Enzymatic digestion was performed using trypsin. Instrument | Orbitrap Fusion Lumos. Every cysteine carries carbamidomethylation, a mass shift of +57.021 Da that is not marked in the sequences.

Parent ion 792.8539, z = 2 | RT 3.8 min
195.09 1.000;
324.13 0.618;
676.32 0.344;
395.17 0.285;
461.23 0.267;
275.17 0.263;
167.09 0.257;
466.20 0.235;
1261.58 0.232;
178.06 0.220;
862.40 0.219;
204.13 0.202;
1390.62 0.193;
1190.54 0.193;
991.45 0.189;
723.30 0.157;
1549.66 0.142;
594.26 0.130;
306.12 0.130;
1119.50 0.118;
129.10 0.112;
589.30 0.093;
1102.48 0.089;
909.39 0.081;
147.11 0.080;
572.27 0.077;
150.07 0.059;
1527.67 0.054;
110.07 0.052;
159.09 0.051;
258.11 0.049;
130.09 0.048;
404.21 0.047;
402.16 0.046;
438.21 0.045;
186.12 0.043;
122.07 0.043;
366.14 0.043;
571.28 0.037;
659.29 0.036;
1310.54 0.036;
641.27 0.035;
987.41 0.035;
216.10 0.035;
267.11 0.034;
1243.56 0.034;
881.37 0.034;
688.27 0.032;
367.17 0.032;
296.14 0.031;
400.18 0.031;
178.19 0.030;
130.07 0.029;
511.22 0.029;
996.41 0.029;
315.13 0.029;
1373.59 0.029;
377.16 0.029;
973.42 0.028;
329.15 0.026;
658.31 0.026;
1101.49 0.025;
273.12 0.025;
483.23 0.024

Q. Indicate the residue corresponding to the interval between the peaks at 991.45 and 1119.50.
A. The gap equals 128.05 and corresponds to glutamine (Q), which has a residue mass of 128.06.

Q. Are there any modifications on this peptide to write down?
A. None.

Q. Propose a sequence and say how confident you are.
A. {"GHEAAQEWSQGEAGK": "very strong, 99%"}

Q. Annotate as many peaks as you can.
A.
* 110.07 = imm H
* 129.10 = y1-H2O
* 130.09 = y1-NH3
* 147.11 = y1
* 159.09 = imm W
* 167.09 = a2
* 186.12 = y2-H2O
* 195.09 = b2
* 204.13 = y2
* 216.10 = int SQ
* 258.11 = int QE
* 267.11 = int HE
* 273.12 = int SQG
* 275.17 = y3
* 296.14 = a3
* 306.12 = b3-H2O
* 315.13 = int QGE
* 324.13 = b3
* 329.15 = int AQE
* 367.17 = a4
* 377.16 = b4-H2O
* 395.17 = b4
* 400.18 = int EAAQ
* 404.21 = y4
* 438.21 = a5
* 461.23 = y5
* 466.20 = b5
* 571.28 = y6-H2O
* 572.27 = y6-NH3
* 589.30 = y6
* 594.26 = b6
* 658.31 = y7-H2O
* 676.32 = y7
* 723.30 = b7
* 862.40 = y8
* 909.39 = b8
* 991.45 = y9
* 996.41 = b9
* 1101.49 = y10-H2O
* 1102.48 = y10-NH3
* 1119.50 = y10
* 1190.54 = y11
* 1243.56 = y12-H2O
* 1261.58 = y12
* 1310.54 = b12
* 1373.59 = y13-NH3
* 1390.62 = y13
* 1527.67 = y14

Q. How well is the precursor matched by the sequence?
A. Referenced to the computed m/z of 792.8555, the error is -2.0 ppm.

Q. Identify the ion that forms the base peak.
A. That's b2 at m/z 195.09, in other words the first 2 residues (GH), charge 1+.

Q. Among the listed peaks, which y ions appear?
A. y1, y2, y3, y4, y5, y6, y7, y8, y9, y10, y11, y12, y13 and y14.

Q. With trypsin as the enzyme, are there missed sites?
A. Count: 0.